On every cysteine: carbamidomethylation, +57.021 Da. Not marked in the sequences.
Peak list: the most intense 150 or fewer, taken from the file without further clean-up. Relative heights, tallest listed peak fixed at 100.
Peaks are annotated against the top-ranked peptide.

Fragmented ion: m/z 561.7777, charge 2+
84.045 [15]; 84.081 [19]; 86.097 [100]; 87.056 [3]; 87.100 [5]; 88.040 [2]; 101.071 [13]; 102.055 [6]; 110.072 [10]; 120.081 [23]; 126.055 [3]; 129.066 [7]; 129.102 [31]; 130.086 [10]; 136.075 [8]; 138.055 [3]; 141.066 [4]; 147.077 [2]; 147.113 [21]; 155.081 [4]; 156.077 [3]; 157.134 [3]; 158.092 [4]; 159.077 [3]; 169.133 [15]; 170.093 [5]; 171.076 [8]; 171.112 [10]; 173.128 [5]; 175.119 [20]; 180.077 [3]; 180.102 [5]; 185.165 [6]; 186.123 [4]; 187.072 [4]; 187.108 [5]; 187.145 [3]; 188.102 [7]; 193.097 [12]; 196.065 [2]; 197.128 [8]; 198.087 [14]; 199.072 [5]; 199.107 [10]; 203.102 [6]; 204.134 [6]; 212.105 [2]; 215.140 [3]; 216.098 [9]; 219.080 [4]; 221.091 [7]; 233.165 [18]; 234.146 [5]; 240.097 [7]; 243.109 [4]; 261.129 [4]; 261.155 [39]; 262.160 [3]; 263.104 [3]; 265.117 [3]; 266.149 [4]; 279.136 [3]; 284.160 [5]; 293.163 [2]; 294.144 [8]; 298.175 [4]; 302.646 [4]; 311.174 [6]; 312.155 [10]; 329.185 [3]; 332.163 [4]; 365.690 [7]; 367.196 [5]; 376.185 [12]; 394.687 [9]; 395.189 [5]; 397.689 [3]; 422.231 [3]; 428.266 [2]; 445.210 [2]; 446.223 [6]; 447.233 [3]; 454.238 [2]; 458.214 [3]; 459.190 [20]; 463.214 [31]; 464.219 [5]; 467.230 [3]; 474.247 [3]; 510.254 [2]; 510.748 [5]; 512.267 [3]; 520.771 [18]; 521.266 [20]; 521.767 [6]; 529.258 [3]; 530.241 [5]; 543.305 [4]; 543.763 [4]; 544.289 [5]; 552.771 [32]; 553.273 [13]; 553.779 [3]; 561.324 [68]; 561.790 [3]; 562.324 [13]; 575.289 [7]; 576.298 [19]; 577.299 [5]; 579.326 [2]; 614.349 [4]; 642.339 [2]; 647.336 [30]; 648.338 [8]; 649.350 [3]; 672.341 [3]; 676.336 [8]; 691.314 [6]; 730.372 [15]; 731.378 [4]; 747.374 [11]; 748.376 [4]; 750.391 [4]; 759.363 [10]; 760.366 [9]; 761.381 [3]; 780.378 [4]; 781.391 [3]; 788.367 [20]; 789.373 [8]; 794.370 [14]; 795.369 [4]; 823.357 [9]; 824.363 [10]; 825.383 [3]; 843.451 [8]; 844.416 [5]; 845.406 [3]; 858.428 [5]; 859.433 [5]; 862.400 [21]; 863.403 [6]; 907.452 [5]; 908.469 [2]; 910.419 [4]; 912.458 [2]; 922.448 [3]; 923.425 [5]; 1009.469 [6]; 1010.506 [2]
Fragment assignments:
Imm-L/I 86.097
y3 261.155
p-H2O^2 552.771
y1-H2O 129.102
y5 463.214
y7 647.336
b8 862.400
y1 147.113
b4-NH3 459.190
Imm-K-NH3 84.081
y6 576.298
Imm-Q-NH3 84.045
y8-CH4SO 730.372
y8 794.370
b2-H2O 198.087
a1 101.071
p-H2O^2 isotope 553.273
y4 376.185
b7 747.374
b3-NH3 312.155
y1-NH3 130.086
b2 216.098
y7 isotope 648.338
y9-CH4SO 843.451
y8-CH4SO^2 365.690
a2 188.102
b8 isotope 863.403
y2 204.134
b3-H2O 311.174
y2-NH3 187.108
b2-NH3 199.072
Imm-L/I isotope 87.100
y5 isotope 464.219
y6 isotope 577.299
y9 907.452
int M(ox)A 219.080
int IM(ox)A 332.163
y8 isotope 795.369
y8-CH4SO isotope 731.378
b7 isotope 748.376
y2-H2O 186.123
y8^2 397.689
b3 329.185
p-H2O^2 2nd isotope 553.779
y3 isotope 262.160
Imm-D 88.040
Match: QSIM(ox)ALSDGGK - confident, 99%
Monoisotopic mass: 1121.5387 Da | Precursor error: +1.9 ppm | Share of listed intensity explained: 48% | From protein: Calretinin (calb2a, Q6PC44) | Protein positions: 245-255 | Protein's organism: Danio rerio | Residues the ladder does not order: Q1-S2

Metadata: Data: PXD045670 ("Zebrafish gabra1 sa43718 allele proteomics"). Source organism: Danio rerio. Experimental condition: material: whole brain homogenate. The enzyme used for digestion was trypsin. Acquisition was done on Q Exactive.